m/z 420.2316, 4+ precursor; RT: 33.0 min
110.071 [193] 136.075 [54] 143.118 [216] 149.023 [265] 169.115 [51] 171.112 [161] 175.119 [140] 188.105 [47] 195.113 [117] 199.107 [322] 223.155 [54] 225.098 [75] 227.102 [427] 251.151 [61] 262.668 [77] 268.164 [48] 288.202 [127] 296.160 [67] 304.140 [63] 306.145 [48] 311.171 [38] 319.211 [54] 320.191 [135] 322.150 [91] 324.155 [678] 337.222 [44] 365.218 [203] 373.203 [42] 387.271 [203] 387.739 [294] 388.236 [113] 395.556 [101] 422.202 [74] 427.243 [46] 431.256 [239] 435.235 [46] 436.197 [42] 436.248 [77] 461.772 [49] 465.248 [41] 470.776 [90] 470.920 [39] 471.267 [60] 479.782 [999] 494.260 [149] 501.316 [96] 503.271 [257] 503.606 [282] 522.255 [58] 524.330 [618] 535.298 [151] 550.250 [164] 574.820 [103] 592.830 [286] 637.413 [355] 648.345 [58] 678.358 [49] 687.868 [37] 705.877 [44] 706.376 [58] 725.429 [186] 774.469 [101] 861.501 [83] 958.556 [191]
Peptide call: VAPPEPEPSHIHVLR (99%)
Elemental formula: C76H120N22O21
Theoretical neutral mass: 1676.8998 Da
Mass error: -1.5 ppm
Bond coverage: 12 of 14
Protein match: Cilia- and flagella-associated protein 119 (CFAP119, A1A4V9)
Location: 265-279
Organism: Homo sapiens
Order taken from the database: V1-A2, P6-E7
Peak identities:
- y1, 175.119
- y2, 288.202
- y3, 387.271
- y4, 524.330
- y4²⁺, 262.668
- y5, 637.413
- y5²⁺, 319.211
- y6, 774.469
- y6²⁺, 387.739
- y7, 861.501
- y7²⁺, 431.256
- y8, 958.556
- y8²⁺, 479.782
- y8³⁺, 320.191
- y10²⁺, 592.830
- y10³⁺, 395.556
- y12²⁺, 705.877
- y12³⁺, 470.920
- y13³⁺, 503.271
- b2, 171.112
- b3, 268.164
- b4, 365.218
- b5, 494.260
- y8-H2O²⁺, 470.776
- y8-NH3²⁺, 471.267
- y9-H2O²⁺, 535.298
- y11-H2O²⁺, 648.345
- a2, 143.118
- a4, 337.222
- int. PP, 195.113
- int. PE-CO, 199.107
- int. HI-CO, 223.155
- int. SH, 225.098
- int. PE, 227.102
- int. HI, 251.151
- int. PSH-H2O, 304.140
- int. PPE-H2O, 306.145
- int. PSH, 322.150
- int. PPE, 324.155
- int. PSHI, 435.235
- int. PPEPE, 550.250
- H immonium, 110.071
- y13³⁺ 13C, 503.606
- y12²⁺ 13C, 706.376

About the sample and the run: The biological source of the sample is Homo sapiens. The technique used to fragment the peptides was HCD.